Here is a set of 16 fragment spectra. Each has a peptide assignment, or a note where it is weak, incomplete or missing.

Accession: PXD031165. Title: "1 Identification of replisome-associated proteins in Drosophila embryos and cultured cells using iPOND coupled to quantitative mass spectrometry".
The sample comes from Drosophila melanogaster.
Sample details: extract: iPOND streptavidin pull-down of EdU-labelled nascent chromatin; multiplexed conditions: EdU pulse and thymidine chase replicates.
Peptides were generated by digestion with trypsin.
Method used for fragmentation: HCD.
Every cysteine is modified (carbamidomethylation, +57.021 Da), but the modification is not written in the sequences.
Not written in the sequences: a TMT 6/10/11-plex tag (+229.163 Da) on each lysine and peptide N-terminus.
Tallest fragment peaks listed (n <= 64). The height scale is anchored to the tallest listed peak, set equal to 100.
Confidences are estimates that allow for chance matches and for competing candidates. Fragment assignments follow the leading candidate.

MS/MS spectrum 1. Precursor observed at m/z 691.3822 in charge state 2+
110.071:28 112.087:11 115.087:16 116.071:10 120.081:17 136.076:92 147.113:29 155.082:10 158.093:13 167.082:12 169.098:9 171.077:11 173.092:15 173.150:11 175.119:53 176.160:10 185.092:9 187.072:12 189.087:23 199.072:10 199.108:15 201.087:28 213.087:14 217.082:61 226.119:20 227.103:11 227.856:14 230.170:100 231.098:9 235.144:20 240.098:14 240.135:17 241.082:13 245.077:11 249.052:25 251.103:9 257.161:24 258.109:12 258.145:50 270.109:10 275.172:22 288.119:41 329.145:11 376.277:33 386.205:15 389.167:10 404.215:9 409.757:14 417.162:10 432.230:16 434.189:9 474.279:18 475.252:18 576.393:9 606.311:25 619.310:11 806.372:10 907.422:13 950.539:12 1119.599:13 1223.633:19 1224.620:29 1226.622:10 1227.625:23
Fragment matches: 230.170 (intact tag), 376.277 (y1), 432.230 (b2), 576.393 (y3), 806.372 (b6), 907.422 (b7), 950.539 (y7)
Potential peptides:
1. SDGSTETVK 0.90
Formula: C52[13C]8H102N12[15N]2O22; Intensity explained: 15%; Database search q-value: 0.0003; Taxon: Drosophila melanogaster; Stretches of unproven order: S1-D2, G3-E6

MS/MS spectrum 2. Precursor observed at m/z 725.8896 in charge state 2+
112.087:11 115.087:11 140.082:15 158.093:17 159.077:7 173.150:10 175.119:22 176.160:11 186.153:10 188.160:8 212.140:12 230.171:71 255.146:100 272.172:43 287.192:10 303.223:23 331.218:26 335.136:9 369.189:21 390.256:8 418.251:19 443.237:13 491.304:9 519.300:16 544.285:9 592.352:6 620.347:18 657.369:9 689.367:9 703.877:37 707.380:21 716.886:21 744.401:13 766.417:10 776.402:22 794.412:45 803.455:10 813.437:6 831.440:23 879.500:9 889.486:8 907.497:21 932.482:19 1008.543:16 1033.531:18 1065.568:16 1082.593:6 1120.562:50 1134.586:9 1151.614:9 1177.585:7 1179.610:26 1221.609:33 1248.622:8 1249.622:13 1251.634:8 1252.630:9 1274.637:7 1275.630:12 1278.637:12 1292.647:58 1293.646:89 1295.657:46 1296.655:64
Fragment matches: 112.087 (imm(R-17)), 158.093 (y1-17), 159.077 (int(TG)), 175.119 (y1), 230.171 (intact tag), 255.146 (y2-17), 272.172 (y2), 303.223 (a1), 331.218 (b1), 369.189 (y3-17), 390.256 (a2), 418.251 (b2), 443.237 (y4), 491.304 (a3), 519.300 (b3), 544.285 (y5), 592.352 (a4), 620.347 (b4), 657.369 (y6), 689.367 (b5-18), 707.380 (b5), 716.886 (parent-18^2+), 744.401 (y7), 766.417 (a6), 776.402 (b6-18), 794.412 (b6), 831.440 (y8), 879.500 (a7), 889.486 (b7-18), 907.497 (b7), 932.482 (y9), 1008.543 (b8), 1033.531 (y10), 1065.568 (b9), 1120.562 (y11), 1151.614 (a10), 1179.610 (b10)
Potential peptides:
1. TSTTSSLTGNPR 0.99
Formula: C56[13C]4H104N17[15N]O23; Intensity explained: 60%; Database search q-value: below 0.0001; Taxon: Drosophila melanogaster; Stretches of unproven order: none

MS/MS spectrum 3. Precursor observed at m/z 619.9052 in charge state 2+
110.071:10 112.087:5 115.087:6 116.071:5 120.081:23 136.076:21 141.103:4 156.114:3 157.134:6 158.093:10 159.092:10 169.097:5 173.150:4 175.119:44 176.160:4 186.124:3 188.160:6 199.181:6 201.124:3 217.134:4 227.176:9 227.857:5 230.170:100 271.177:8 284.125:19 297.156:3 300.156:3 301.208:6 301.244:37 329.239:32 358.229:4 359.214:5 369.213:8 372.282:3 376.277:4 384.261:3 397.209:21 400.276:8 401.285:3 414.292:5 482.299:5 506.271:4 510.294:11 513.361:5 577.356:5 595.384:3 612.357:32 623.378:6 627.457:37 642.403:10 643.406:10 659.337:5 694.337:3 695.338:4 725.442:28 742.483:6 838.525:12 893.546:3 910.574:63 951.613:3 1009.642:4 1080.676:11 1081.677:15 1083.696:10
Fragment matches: 112.087 (imm(R-17)), 141.103 (int(PA-28)), 158.093 (y1-17), 169.097 (int(PA)), 175.119 (y1), 199.181 (int(LI-28)), 227.176 (int(LI)), 230.170 (intact tag), 271.177 (y2-17), 284.125 (int(PAD)), 300.156 (int(ADL)), 301.244 (a1), 329.239 (b1), 384.261 (y3-17), 397.209 (int(PADL)), 401.285 (y3), 510.294 (int(PADLI)), 612.357 (b4), 623.378 (int(PADLIL)), 627.457 (y5), 725.442 (b5), 742.483 (y6), 838.525 (b6), 893.546 (y8-17), 910.574 (y8), 951.613 (b7)
Potential peptides:
1. VPADLILLR 0.50
2. VPADILLLR 0.50

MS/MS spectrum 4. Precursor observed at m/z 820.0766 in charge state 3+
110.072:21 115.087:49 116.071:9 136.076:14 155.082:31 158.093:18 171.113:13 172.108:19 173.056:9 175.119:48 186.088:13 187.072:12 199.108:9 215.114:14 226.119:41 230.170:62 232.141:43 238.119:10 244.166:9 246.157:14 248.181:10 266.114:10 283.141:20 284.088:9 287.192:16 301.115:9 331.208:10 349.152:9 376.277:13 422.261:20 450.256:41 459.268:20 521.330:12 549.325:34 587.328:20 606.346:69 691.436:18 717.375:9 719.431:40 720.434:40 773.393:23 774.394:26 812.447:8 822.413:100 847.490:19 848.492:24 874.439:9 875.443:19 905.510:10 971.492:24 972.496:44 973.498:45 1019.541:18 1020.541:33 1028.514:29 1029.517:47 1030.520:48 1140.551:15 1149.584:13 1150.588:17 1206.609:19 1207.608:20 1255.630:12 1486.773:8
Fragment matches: 136.076 (imm(Y)), 158.093 (y1-17), 175.119 (y1), 215.114 (y2-17), 230.170 (intact tag), 232.141 (y2), 283.141 (int(GPQ)), 287.192 (b1), 301.115 (int(QGD)), 331.208 (y3), 422.261 (a2), 450.256 (b2), 459.268 (y5), 521.330 (a3), 549.325 (b3), 587.328 (y6), 606.346 (b4), 691.436 (a5), 719.431 (b5), 773.393 (y8), 847.490 (b6), 874.439 (y9), 971.492 (y10), 1019.541 (b8), 1028.514 (y11)
Potential peptides:
1. GYVGLQGDEGPQGPTGEQGAVGR 0.99
Formula: C101[13C]4H165N30[15N]O37; Intensity explained: 43%; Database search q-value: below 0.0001; Stretches of unproven order: G7-D8, E9-Q12, G16-E17, G19-A20

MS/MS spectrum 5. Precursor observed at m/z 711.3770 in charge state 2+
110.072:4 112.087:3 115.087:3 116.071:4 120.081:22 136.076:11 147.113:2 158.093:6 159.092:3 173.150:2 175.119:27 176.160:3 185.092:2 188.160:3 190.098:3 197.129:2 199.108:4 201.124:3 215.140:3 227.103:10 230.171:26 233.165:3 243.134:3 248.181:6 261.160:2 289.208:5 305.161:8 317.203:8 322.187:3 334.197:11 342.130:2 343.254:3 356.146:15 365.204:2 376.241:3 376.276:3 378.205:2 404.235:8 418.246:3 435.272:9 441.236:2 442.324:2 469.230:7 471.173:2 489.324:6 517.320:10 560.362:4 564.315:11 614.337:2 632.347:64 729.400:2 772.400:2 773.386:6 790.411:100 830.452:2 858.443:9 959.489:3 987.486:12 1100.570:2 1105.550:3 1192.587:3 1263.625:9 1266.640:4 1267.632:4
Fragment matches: 112.087 (imm(R-17)), 120.081 (imm(F)), 158.093 (y1-17), 175.119 (y1), 199.108 (int(PE-28)), 201.124 (int(SI)), 215.140 (int(EL-28)), 227.103 (int(PE)), 230.171 (intact tag), 233.165 (int(LF-28)), 243.134 (int(EL)), 261.160 (int(LF)), 289.208 (a1), 305.161 (y2-17), 317.203 (b1), 322.187 (y2), 342.130 (int(DPE)), 356.146 (int(PEE)), 376.241 (a2), 404.235 (b2), 418.246 (y3-17), 435.272 (y3), 469.230 (int(PEEL)), 471.173 (int(DPEE)), 489.324 (a3), 517.320 (b3), 564.315 (y4), 614.337 (b4-18), 632.347 (b4), 729.400 (b5), 772.400 (y6-18), 773.386 (y6-17), 790.411 (y6), 830.452 (a6), 858.443 (b6), 959.489 (a7), 987.486 (b7), 1100.570 (b8), 1105.550 (y9)
Potential peptides:
1. SSIDPEELFR 0.99
Formula: C60[13C]4H101N14[15N]O21; Intensity explained: 82%; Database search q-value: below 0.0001; Stretches of unproven order: none

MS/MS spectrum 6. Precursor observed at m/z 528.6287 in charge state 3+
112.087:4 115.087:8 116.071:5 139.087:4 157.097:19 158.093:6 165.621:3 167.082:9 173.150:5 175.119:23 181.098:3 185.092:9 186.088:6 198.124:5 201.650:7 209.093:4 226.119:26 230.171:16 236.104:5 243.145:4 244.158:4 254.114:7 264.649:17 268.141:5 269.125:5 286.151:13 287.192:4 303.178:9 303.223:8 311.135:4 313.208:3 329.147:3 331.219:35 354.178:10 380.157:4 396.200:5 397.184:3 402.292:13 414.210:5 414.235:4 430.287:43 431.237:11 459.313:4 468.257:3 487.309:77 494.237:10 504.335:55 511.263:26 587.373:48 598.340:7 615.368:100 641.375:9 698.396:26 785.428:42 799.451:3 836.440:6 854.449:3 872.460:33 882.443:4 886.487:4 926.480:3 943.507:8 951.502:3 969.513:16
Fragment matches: 112.087 (imm(R-17)), 157.097 (int(VG)), 158.093 (y1-17), 167.082 (int(PS-18)), 175.119 (y1), 185.092 (int(PS)), 186.088 (int(GQ)), 198.124 (int(QP-28)), 226.119 (int(QP)), 230.171 (intact tag), 264.649 (y4^2+), 286.151 (y2-17), 303.178 (y2), 303.223 (a1), 329.147 (int(PSSG)), 331.219 (b1), 354.178 (int(PQQ)), 402.292 (a2), 414.210 (y3-17), 430.287 (b2), 431.237 (y3), 459.313 (a3), 487.309 (b3), 511.263 (y4-17), 587.373 (a4), 598.340 (b4-17), 615.368 (b4), 641.375 (y5), 698.396 (y6), 785.428 (y7), 799.451 (b6), 854.449 (y8-18), 872.460 (y8), 886.487 (b7), 926.480 (b8-17), 943.507 (b8), 951.502 (y9-18), 969.513 (y9)
Potential peptides:
1. TVGQPSSGLPQQR 0.99
Formula: C64[13C]4H115N20[15N]O22; Intensity explained: 80%; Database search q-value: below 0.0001; Taxon: Drosophila melanogaster; Stretches of unproven order: none

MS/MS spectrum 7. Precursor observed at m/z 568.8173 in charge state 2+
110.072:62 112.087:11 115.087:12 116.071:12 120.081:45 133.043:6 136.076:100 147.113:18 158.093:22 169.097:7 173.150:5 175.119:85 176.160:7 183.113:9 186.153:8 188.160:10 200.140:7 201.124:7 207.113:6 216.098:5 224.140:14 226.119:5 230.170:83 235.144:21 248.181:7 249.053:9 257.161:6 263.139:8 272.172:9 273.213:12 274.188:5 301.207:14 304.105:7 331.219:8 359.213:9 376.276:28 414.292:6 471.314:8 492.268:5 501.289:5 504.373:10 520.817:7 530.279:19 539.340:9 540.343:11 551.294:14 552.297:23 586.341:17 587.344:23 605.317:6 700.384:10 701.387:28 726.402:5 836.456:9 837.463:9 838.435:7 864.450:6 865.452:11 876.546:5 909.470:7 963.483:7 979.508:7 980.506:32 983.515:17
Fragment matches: 112.087 (imm(R-17)), 136.076 (imm(Y)), 158.093 (y1-17), 175.119 (y1), 230.170 (intact tag), 257.161 (y2-17), 273.213 (a1), 274.188 (y2), 301.207 (b1), 414.292 (b2), 471.314 (b3), 551.294 (y4), 586.341 (b4), 700.384 (b5)
Potential peptides:
1. ALGDNYVR 0.99
Formula: C47[13C]4H82N13[15N]O15; Intensity explained: 39%; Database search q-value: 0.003; Taxon: Drosophila melanogaster; Stretches of unproven order: none

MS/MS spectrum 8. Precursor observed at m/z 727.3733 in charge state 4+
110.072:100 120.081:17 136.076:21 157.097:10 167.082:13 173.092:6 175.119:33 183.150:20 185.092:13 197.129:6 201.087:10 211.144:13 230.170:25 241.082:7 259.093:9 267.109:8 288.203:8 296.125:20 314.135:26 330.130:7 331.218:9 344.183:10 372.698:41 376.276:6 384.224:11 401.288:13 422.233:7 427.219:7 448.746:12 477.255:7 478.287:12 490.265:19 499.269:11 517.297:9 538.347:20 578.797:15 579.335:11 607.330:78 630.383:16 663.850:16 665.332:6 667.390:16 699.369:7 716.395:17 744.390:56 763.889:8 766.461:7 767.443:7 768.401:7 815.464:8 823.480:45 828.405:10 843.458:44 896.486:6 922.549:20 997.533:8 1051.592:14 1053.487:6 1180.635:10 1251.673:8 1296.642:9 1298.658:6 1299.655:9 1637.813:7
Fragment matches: 110.072 (imm(H)), 120.081 (imm(F)), 157.097 (int(VG)), 167.082 (int(PS-18)), 173.092 (int(AE-28)), 175.119 (y1), 185.092 (int(PS)), 197.129 (int(VP)), 201.087 (int(AE)), 230.170 (intact tag), 241.082 (int(EE-18)), 259.093 (int(EE)), 267.109 (int(EH)), 288.203 (y2), 296.125 (int(PSE-18)), 314.135 (int(PSE)), 330.130 (int(AEE)), 331.218 (b1), 372.698 (b4^2+), 401.288 (y3), 422.233 (b5^2+), 427.219 (int(PSEI)), 478.287 (b2), 517.297 (y9-18^2+), 538.347 (y4), 578.797 (b8^2+), 579.335 (a3), 607.330 (b3), 663.850 (b10^2+), 667.390 (y5), 699.369 (b11^2+), 716.395 (a4), 744.390 (b4), 763.889 (b12^2+), 766.461 (y6), 815.464 (a5), 823.480 (y7), 828.405 (b13^2+), 843.458 (b5), 922.549 (y8), 1051.592 (y9), 1180.635 (y10), 1251.673 (y11), 1637.813 (y15)
Potential peptides:
1. TFEHVPSEIGAEEAEEVGVEHLLR 0.99
Formula: C125[13C]4H201N32[15N]O43; Intensity explained: 80%; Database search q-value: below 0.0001; Taxon: Drosophila melanogaster; Stretches of unproven order: P6-E8

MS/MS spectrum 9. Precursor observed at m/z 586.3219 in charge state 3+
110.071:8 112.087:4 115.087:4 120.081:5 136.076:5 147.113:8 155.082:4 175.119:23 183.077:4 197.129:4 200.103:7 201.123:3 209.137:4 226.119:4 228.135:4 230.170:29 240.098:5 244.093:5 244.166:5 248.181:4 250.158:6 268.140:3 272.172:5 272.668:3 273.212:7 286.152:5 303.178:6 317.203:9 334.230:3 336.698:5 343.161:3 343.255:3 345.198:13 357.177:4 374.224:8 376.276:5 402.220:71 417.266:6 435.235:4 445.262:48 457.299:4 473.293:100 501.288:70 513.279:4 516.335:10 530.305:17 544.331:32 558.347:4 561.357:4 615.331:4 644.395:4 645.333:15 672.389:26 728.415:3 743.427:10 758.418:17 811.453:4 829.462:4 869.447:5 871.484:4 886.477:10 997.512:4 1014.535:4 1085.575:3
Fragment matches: 112.087 (imm(R-17)), 175.119 (y1), 230.170 (intact tag), 286.152 (y2-17), 303.178 (y2), 317.203 (b1), 343.161 (int(DQV)), 357.177 (int(QLD)), 417.266 (a2), 445.262 (b2), 513.279 (y4-17), 516.335 (a3), 530.305 (y4), 544.331 (b3), 644.395 (a4), 645.333 (y5), 672.389 (b4), 743.427 (b5), 758.418 (y6), 869.447 (y7-17), 871.484 (b6), 886.477 (y7), 997.512 (y8-17), 1014.535 (y8), 1085.575 (y9)
Potential peptides:
1. SQVQAQQLDQVQR 0.99
Formula: C70[13C]4H126N23[15N]O25; Intensity explained: 42%; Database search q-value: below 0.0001; Stretches of unproven order: Q10-V11

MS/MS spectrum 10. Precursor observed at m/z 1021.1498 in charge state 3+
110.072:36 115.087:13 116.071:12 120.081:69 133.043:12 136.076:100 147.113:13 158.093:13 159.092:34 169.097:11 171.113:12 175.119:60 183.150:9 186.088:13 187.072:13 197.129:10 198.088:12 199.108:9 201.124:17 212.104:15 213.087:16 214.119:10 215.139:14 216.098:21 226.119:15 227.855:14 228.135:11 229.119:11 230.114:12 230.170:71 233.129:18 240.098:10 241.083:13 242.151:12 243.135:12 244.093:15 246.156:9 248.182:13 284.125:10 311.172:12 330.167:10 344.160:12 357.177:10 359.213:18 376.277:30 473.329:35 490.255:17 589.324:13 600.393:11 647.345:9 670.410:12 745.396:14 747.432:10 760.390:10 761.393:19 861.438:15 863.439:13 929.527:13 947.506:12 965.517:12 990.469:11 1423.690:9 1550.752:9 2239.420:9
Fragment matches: 120.081 (imm(F)), 133.043 (imm(C(cam))), 136.076 (imm(Y)), 158.093 (y1-17), 159.092 (imm(W)), 175.119 (y1), 230.170 (intact tag), 246.156 (y2), 330.167 (int(TEV)), 359.213 (b1), 490.255 (b2), 589.324 (b3), 760.390 (b5), 761.393 (y6), 861.438 (b6), 990.469 (y8)
Potential peptides:
1. EMVGNTYSQCIQGNFLNDWTEVAR 0.90
Formula: C129[13C]4H202N35[15N]O43S2; Intensity explained: 42%; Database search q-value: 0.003; Taxon: Drosophila melanogaster; Stretches of unproven order: G4-N5, Y7-L16, N17-D18, W19-V22

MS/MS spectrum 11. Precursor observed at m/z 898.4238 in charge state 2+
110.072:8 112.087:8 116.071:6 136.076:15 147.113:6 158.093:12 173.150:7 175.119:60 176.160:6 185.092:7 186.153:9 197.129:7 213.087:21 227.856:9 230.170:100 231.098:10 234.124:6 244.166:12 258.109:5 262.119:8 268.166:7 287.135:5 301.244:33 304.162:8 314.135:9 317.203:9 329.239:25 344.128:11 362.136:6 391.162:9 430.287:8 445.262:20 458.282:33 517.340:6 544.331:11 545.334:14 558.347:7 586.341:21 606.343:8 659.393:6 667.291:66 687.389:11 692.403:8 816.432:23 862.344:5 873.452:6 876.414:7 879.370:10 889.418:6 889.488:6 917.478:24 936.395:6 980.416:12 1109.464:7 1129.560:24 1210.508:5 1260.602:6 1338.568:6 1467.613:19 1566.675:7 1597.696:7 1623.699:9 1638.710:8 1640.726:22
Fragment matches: 112.087 (imm(R-17)), 158.093 (y1-17), 175.119 (y1), 185.092 (int(PD-28)), 213.087 (int(PD)), 230.170 (intact tag), 231.098 (int(TE)), 258.109 (int(EQ)), 287.135 (y2-17), 301.244 (a1), 304.162 (y2), 314.135 (int(TPD)), 329.239 (b1), 344.128 (int(PDM)), 362.136 (int(MTE)), 430.287 (a2), 458.282 (b2), 558.347 (a3), 586.341 (b3), 659.393 (a4), 667.291 (y5), 687.389 (b4), 816.432 (b5), 862.344 (y7-17), 879.370 (y7), 889.418 (parent-18^2+), 889.488 (a6), 917.478 (b6), 980.416 (y8), 1109.464 (y9), 1129.560 (b8), 1210.508 (y10), 1260.602 (b9), 1338.568 (y11), 1467.613 (y12)
Potential peptides:
1. VEQTETPDMMTER 0.99
Formula: C70[13C]4H123N18[15N]O28S2; Intensity explained: 71%; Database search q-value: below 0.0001; Taxon: Drosophila melanogaster; Stretches of unproven order: P7-D8, M10-T11

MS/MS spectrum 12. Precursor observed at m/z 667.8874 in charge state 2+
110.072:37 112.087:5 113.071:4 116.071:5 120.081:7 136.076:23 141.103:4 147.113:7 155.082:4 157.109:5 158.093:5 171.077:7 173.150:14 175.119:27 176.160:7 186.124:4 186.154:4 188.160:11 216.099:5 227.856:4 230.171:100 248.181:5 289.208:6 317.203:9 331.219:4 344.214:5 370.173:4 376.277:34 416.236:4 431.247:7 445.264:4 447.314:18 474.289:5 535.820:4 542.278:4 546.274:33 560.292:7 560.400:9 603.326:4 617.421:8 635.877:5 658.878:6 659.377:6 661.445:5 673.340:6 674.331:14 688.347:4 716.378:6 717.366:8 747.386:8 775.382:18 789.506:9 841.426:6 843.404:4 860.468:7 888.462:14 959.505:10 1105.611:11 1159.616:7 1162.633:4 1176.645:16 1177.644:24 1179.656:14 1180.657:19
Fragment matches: 230.171 (intact tag), 289.208 (a1), 317.203 (b1), 376.277 (y1), 431.247 (b2), 447.314 (y2), 546.274 (b3), 560.400 (y3), 658.878 (parent-18^2+), 659.377 (parent-17^2+), 661.445 (y4), 674.331 (b4), 747.386 (a5), 775.382 (b5), 789.506 (y5), 860.468 (a6), 888.462 (b6), 959.505 (b7)
Potential peptides:
1. SNDQTLAK 0.99
Formula: C51[13C]8H101N13[15N]2O19; Intensity explained: 45%; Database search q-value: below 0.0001; Stretches of unproven order: none

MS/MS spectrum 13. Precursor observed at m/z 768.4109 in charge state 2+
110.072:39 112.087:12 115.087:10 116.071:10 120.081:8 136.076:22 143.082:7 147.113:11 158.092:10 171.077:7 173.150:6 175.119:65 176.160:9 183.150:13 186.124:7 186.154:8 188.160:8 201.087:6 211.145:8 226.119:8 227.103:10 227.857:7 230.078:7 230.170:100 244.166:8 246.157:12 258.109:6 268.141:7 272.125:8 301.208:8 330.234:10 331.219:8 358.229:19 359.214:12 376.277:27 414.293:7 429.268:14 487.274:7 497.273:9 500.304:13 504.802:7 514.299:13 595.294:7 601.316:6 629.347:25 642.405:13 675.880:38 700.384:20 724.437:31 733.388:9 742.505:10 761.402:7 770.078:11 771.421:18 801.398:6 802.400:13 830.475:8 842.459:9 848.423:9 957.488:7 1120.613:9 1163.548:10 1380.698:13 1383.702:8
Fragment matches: 230.170 (intact tag), 331.219 (a1), 359.214 (b1), 376.277 (y1), 487.274 (b2), 601.316 (b3), 801.398 (b5)
Potential peptides:
1. EQNAELMDK 0.90
Formula: C59[13C]8H112N14[15N]2O22S; Intensity explained: 19%; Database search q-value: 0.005; Stretches of unproven order: A4-E5, L6-D8

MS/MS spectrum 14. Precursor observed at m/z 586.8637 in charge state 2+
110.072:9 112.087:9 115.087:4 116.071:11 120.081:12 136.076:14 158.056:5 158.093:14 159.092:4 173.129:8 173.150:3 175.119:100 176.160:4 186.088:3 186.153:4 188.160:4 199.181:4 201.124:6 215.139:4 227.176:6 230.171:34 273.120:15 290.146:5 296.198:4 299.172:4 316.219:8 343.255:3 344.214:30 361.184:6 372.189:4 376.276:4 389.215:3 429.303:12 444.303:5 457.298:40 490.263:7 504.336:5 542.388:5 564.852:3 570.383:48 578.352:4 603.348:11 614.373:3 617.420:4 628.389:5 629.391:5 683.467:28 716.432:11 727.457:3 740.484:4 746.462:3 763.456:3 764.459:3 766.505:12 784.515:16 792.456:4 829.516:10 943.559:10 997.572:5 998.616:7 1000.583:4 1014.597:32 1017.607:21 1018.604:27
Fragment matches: 112.087 (imm(R-17)), 158.093 (y1-17), 173.129 (int(TV-28)), 175.119 (y1), 199.181 (int(LL-28)), 201.124 (int(TV)), 215.139 (int(LT)), 227.176 (int(LL)), 230.171 (intact tag), 273.120 (y2-17), 290.146 (y2), 316.219 (a1), 344.214 (b1), 372.189 (y3-17), 389.215 (y3), 429.303 (a2), 457.298 (b2), 490.263 (y4), 542.388 (a3), 570.383 (b3), 578.352 (parent-17^2+), 603.348 (y5), 683.467 (b4), 716.432 (y6), 766.505 (b5-18), 784.515 (b5), 829.516 (y7), 998.616 (b7)
Potential peptides:
1. NLLLTVDR 0.99
Formula: C49[13C]4H94N13[15N]O15; Intensity explained: 65%; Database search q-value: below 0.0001; Stretches of unproven order: none

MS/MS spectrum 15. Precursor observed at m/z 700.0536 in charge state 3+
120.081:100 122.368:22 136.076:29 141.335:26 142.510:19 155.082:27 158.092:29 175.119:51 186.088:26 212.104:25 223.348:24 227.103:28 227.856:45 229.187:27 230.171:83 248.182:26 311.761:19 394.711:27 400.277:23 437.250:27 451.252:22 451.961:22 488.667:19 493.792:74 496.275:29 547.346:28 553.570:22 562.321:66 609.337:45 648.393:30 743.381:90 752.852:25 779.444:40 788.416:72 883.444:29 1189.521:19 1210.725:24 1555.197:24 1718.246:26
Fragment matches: 120.081 (imm(F)), 136.076 (imm(Y)), 158.092 (y1-17), 175.119 (y1), 230.171 (intact tag), 400.277 (b2), 437.250 (y3), 547.346 (b3), 609.337 (y5), 648.393 (b4), 779.444 (y7)
Potential peptides:
1. AVFTTGQGASAVGLTAYVR 0.90
Formula: C91[13C]4H153N24[15N]O28; Intensity explained: 35%; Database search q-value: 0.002; Taxon: Drosophila melanogaster; Stretches of unproven order: A1-V2, T5-V12, G13-L14, T15-A16, Y17-V18

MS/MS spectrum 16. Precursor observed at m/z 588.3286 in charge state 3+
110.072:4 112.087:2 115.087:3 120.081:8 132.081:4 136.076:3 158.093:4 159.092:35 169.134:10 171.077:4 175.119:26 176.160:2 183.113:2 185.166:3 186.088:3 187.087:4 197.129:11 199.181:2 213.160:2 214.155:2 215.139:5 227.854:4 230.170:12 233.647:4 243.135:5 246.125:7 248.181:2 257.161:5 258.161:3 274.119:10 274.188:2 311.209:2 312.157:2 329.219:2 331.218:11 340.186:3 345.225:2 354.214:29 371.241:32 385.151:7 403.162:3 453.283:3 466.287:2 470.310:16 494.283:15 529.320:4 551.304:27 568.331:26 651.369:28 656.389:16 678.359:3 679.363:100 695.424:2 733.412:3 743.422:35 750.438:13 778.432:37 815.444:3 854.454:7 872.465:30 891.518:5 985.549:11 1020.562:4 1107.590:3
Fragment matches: 112.087 (imm(R-17)), 136.076 (imm(Y)), 158.093 (y1-17), 159.092 (imm(W)), 169.134 (int(VP-28)), 175.119 (y1), 185.166 (int(VL-28)), 186.088 (int(GQ)), 197.129 (int(VP)), 213.160 (int(VL)), 215.139 (int(LE-28)), 230.170 (intact tag), 243.135 (int(LE)), 246.125 (int(SW-28)), 257.161 (y2-17), 274.119 (int(SW)), 274.188 (y2), 331.218 (b1), 354.214 (y3-17), 371.241 (y3), 385.151 (int(ESW-18)), 403.162 (int(ESW)), 453.283 (y4-17), 466.287 (a2), 470.310 (y4), 494.283 (b2), 551.304 (b3), 651.369 (a4), 656.389 (y5), 679.363 (b4), 743.422 (y6), 750.438 (a5), 778.432 (b5), 854.454 (y7-18), 872.465 (y7), 891.518 (b6), 985.549 (y8), 1020.562 (b7), 1107.590 (b8)
Potential peptides:
1. TYGQVLESWVPVR 0.99
Formula: C79[13C]4H128N19[15N]O22; Intensity explained: 85%; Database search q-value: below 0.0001; Taxon: Drosophila melanogaster; Stretches of unproven order: none